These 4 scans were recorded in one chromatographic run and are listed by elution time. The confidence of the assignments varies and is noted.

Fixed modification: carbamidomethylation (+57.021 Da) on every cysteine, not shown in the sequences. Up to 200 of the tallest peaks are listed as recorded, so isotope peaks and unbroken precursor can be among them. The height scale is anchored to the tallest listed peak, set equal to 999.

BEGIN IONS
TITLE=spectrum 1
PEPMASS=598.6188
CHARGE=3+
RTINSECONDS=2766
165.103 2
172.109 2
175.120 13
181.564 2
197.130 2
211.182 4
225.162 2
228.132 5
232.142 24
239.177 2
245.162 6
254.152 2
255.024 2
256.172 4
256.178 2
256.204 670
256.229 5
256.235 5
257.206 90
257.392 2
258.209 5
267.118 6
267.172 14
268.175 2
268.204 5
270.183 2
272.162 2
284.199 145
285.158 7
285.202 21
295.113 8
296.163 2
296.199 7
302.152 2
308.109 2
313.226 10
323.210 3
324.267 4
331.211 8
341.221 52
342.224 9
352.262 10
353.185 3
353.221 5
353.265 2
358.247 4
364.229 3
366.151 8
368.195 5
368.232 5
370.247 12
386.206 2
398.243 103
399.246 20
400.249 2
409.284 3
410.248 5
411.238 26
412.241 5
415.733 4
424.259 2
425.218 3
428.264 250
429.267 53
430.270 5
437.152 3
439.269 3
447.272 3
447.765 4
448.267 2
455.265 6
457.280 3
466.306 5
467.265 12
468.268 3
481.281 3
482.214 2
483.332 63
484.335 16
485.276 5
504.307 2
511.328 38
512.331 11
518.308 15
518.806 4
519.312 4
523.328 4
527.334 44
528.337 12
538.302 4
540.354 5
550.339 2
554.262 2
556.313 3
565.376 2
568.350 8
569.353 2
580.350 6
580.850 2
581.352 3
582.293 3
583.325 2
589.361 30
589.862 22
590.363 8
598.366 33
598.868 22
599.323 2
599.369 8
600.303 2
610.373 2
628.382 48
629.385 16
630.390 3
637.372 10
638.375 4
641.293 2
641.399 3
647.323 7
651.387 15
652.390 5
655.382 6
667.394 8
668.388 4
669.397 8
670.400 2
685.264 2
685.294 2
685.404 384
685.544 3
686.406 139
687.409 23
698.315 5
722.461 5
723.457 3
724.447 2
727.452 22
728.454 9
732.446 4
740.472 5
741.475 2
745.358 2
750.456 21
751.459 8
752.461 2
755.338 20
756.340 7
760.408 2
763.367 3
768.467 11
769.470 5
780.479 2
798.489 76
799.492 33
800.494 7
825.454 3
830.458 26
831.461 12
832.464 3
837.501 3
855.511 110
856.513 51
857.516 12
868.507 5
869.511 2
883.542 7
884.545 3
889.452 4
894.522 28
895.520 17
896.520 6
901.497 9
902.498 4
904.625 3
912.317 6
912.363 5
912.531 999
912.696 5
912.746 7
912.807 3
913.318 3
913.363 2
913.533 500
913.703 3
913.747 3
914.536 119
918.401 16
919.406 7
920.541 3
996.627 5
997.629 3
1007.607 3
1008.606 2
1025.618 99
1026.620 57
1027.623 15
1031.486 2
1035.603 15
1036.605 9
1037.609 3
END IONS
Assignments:
mz,ion
175.12,y1
425.22,y3
554.26,y4
582.29,b6-H2O
600.30,b6
641.29,y5
698.32,y6
745.36,b7-H2O
755.34,y7
756.34,y7 isotope
763.37,b7
918.40,y8
919.41,y8 isotope
1031.49,y9
Proposed sequence: [+42.0106]-ADAATKYIYGGSESYR, long shot, 30%; alternatively ADAATK[+42.0106]YIYGGSESYR, long shot, 30%; alternatively anything else, toss-up, 40%

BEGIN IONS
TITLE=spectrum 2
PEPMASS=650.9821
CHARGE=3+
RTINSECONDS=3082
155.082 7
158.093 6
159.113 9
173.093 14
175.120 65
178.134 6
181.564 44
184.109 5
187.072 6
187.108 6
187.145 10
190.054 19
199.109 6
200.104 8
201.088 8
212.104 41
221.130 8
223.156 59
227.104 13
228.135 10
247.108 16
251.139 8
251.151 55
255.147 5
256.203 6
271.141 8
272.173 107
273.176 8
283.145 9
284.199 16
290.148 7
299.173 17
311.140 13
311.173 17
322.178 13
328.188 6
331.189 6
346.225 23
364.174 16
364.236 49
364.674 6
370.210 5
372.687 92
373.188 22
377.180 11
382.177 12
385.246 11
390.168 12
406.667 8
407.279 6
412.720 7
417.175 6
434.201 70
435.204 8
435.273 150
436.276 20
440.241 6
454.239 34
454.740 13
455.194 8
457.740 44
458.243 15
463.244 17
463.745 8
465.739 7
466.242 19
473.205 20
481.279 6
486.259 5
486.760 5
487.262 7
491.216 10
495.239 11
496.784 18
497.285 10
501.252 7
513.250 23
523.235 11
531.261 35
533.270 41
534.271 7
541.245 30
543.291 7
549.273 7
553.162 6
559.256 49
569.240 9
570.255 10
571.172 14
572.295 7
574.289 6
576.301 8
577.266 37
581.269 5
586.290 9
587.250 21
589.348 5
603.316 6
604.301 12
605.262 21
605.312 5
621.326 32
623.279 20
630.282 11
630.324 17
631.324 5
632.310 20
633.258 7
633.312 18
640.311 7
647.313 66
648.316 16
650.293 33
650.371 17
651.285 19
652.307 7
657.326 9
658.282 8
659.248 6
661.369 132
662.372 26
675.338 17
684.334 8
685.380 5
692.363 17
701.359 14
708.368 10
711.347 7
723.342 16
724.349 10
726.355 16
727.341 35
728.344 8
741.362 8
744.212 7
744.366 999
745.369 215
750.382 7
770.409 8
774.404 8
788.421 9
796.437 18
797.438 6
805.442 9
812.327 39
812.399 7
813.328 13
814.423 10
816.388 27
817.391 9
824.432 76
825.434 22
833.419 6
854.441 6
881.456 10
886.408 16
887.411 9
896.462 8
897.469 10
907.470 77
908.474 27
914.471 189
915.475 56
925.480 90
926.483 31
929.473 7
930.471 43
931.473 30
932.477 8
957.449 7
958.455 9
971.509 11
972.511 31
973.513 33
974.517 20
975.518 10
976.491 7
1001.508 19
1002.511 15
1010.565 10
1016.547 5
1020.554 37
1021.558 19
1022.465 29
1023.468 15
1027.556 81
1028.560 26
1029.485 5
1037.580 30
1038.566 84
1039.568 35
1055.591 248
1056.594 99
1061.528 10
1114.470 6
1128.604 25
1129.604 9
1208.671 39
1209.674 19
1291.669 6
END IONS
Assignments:
mz,ion
158.09,y1-NH3
175.12,y1
190.05,b1
255.15,y2-NH3
272.17,y2
273.18,y2 isotope
406.67,b6++
455.19,b7++
543.29,y5
630.32,y6
631.32,y6 isotope
684.33,y7-NH3
701.36,y7
812.33,b6
813.33,b6 isotope
816.39,y8
817.39,y8 isotope
929.47,y9
1022.47,b8
1023.47,b8 isotope
Proposed sequence: [+42.0106]-M[+15.9949]GEEHK[+42.0106]PLLDASGVDPR, very likely, 90%
Mods: acetylation on the N-terminus, oxidation on M1 and acetylation on K6
Molecular formula: C82H131N23O30S
Calculated mass: 1949.9153 Da

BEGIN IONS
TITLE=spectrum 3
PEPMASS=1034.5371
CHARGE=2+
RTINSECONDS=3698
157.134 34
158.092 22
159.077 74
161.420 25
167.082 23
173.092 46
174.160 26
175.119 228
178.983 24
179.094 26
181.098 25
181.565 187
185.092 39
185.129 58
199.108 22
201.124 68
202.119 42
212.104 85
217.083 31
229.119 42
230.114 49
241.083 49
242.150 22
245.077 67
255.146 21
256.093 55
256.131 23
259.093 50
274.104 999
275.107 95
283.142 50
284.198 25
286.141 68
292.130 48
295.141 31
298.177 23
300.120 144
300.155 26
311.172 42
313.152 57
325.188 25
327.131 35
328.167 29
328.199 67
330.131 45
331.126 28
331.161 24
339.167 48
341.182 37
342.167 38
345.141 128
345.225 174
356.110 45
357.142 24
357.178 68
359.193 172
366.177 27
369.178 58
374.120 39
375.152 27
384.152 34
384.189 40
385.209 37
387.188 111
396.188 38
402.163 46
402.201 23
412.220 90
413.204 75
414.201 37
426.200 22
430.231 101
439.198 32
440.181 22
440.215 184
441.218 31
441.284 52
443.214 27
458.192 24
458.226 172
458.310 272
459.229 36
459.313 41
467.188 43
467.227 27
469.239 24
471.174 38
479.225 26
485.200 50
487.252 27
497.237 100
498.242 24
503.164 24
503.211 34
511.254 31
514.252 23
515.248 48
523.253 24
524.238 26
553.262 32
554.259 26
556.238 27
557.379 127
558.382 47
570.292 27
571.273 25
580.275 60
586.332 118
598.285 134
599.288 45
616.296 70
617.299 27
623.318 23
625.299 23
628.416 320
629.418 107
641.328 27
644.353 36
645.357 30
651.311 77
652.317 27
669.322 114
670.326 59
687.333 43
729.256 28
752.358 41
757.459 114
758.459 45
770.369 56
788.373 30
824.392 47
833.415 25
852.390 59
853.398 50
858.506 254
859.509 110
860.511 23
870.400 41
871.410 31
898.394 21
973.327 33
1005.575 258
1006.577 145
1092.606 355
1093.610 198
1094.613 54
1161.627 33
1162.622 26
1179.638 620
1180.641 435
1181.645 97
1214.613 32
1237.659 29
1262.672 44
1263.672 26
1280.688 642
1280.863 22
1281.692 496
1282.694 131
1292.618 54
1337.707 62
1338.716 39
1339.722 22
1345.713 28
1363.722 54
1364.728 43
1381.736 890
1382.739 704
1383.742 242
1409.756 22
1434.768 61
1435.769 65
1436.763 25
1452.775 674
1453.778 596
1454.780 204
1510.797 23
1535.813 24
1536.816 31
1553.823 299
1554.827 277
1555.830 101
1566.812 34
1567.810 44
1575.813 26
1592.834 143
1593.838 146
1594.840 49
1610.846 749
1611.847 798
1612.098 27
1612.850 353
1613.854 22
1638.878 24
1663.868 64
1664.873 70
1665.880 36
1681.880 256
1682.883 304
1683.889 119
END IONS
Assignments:
mz,ion
157.13,LA-CO internal
158.09,y1-NH3
159.08,b2
173.09,TA internal
175.12,y1
185.13,LA internal
201.12,DL-CO internal
212.10,AGT-H2O internal
229.12,DL internal
230.11,AGT internal
242.15,LAG internal
256.09,b3-H2O
274.10,b3
275.11,b3 isotope
284.20,IK[+42.0106] internal
286.14,GDL internal
300.16,DLA internal
328.20,y2-NH3
331.16,GTAT internal
345.23,y2
357.18,GDLA internal
359.19,a4
369.18,b4-H2O
387.19,b4
430.23,a5
440.22,b5-H2O
441.22,b5-H2O isotope
441.28,y3-NH3
458.23,b5
458.31,y3
459.23,b5 isotope
459.31,y3 isotope
487.25,a6
497.24,b6-H2O
498.24,b6-H2O isotope
515.25,b6
557.38,y4
558.38,y4 isotope
598.29,b7-H2O
599.29,b7-H2O isotope
616.30,b7
617.30,b7 isotope
628.42,y5
629.42,y5 isotope
669.32,b8-H2O
670.33,b8-H2O isotope
687.33,b8
757.46,y6
758.46,y6 isotope
770.37,b9-H2O
858.51,y7
859.51,y7 isotope
860.51,y7 2nd isotope
1005.58,y8
1006.58,y8 isotope
1092.61,y9
1093.61,y9 isotope
1094.61,y9 2nd isotope
1161.63,y10-H2O
1162.62,y10-H2O isotope
1179.64,y10
1180.64,y10 isotope
1181.65,y10 2nd isotope
1262.67,y11-H2O
1263.67,y11-H2O isotope
1280.69,y11
1281.69,y11 isotope
1282.69,y11 2nd isotope
1363.72,y12-H2O
1364.73,y12-H2O isotope
1381.74,y12
1382.74,y12 isotope
1383.74,y12 2nd isotope
1434.77,y13-H2O
1435.77,y13-H2O isotope
1436.76,y13-H2O 2nd isotope
1452.78,y13
1453.78,y13 isotope
1454.78,y13 2nd isotope
1535.81,y14-H2O
1536.82,y14-H2O isotope
1553.82,y14
1554.83,y14 isotope
1555.83,y14 2nd isotope
1592.83,y15-H2O
1593.84,y15-H2O isotope
1594.84,y15-H2O 2nd isotope
1610.85,y15
1611.85,y15 isotope
1612.85,y15 2nd isotope
1613.85,y15 3rd isotope
1663.87,y16-H2O
1664.87,y16-H2O isotope
1665.88,y16-H2O 2nd isotope
1681.88,y16
1682.88,y16 isotope
1683.89,y16 2nd isotope
Proposed sequence: TGDLAGTATTSSFTEAVIK[+42.0106]R, near certain, 99%
Mods: acetylation on K19
Molecular formula: C88H146N24O33
Calculated mass: 2067.0484 Da

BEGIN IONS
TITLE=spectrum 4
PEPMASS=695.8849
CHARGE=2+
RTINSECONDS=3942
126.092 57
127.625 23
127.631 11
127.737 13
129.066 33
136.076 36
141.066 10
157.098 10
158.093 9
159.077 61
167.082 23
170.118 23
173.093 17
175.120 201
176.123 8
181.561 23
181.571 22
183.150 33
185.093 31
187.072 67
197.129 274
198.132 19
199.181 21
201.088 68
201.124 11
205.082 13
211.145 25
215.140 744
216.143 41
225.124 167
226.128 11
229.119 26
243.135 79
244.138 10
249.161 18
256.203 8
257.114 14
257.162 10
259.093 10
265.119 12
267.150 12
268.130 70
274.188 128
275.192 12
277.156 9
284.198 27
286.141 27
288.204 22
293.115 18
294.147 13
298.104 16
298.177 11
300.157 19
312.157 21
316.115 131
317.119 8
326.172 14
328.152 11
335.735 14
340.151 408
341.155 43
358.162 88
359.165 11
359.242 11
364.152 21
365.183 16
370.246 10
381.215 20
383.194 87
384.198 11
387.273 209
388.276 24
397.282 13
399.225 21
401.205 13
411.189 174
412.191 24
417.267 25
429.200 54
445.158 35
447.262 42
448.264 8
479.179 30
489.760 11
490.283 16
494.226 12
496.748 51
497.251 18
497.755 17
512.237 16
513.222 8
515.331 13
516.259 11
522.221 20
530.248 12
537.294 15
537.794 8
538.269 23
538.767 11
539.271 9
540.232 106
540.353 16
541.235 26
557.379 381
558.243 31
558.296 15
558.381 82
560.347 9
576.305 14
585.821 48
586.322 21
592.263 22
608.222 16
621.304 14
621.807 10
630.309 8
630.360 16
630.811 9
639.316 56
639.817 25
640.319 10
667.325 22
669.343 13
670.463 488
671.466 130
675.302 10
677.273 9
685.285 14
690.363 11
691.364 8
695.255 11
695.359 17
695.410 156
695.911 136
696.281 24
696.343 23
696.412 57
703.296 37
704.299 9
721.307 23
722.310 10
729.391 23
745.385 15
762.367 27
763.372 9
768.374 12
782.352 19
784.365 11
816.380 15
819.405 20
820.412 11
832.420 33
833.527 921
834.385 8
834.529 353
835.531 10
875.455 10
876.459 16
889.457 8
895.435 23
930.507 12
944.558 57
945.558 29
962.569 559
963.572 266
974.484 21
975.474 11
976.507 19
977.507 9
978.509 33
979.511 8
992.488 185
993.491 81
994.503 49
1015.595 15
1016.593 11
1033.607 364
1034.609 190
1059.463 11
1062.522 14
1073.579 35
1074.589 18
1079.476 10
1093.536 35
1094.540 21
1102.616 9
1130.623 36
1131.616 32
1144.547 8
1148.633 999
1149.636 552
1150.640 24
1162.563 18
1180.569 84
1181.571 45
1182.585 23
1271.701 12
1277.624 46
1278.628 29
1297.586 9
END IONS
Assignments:
mz,ion
126.09,imm K(ac)-NH3
136.08,imm Y
158.09,y1-NH3
159.08,DA-CO internal
173.09,AE-CO internal
175.12,y1
176.12,y1 isotope
187.07,DA internal
201.09,AE internal
201.12,ID-CO internal
215.14,a2
216.14,a2 isotope
225.12,b2-H2O
226.13,b2-H2O isotope
229.12,ID internal
243.14,b2
244.14,b2 isotope
249.16,YL-CO internal
256.20,LK[+42.0106]-CO internal
257.16,y2-NH3
265.12,EY-CO internal
274.19,y2
275.19,y2 isotope
277.16,YL internal
284.20,LK[+42.0106] internal
293.12,EY internal
298.10,DAE-H2O internal
300.16,IDA internal
316.12,DAE internal
317.12,DAE internal isotope
335.74,y5++
340.15,b3-H2O
341.16,b3-H2O isotope
358.16,b3
359.17,b3 isotope
364.15,AEY internal
370.25,y3-NH3
387.27,y3
388.28,y3 isotope
397.28,LK[+42.0106]I internal
401.21,a4
411.19,b4-H2O
412.19,b4-H2O isotope
417.27,y6++
429.20,b4
447.26,YLK[+42.0106] internal
448.26,YLK[+42.0106] internal isotope
479.18,DAEY internal
530.25,a5
540.23,b5-H2O
540.35,y4-NH3
541.24,b5-H2O isotope
557.38,y4
558.24,b5
558.38,y4 isotope
560.35,YLK[+42.0106]I internal
576.31,EYLK[+42.0106] internal
670.46,y5
671.47,y5 isotope
703.30,b6-H2O
704.30,b6-H2O isotope
721.31,b6
722.31,b6 isotope
816.38,b7-H2O
833.53,y6
834.39,b7
834.53,y6 isotope
835.53,y6 2nd isotope
944.56,y7-H2O
945.56,y7-H2O isotope
962.57,y7
963.57,y7 isotope
1015.60,y8-H2O
1016.59,y8-H2O isotope
1033.61,y8
1034.61,y8 isotope
1130.62,y9-H2O
1131.62,y9-H2O isotope
1148.63,y9
1149.64,y9 isotope
1150.64,y9 2nd isotope
Proposed sequence: EIDAEYLK[+42.0106]IVR, near certain, 99%
Mods: acetylation on K8
Molecular formula: C63H103N15O20
Calculated mass: 1389.7504 Da

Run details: Sampled organism(s): Saccharomyces cerevisiae. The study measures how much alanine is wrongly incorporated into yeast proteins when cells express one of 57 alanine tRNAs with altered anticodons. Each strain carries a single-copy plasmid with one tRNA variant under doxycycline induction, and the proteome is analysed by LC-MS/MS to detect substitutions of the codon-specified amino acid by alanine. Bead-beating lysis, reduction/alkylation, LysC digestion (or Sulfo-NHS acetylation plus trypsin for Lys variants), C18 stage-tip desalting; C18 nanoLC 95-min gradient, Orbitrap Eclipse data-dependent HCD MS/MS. Recorded for this sample: material: cells; medium: medium lacking leucine and uracil. For digestion, trypsin was used. Mass spectrometer Orbitrap Eclipse, fragmentation HCD.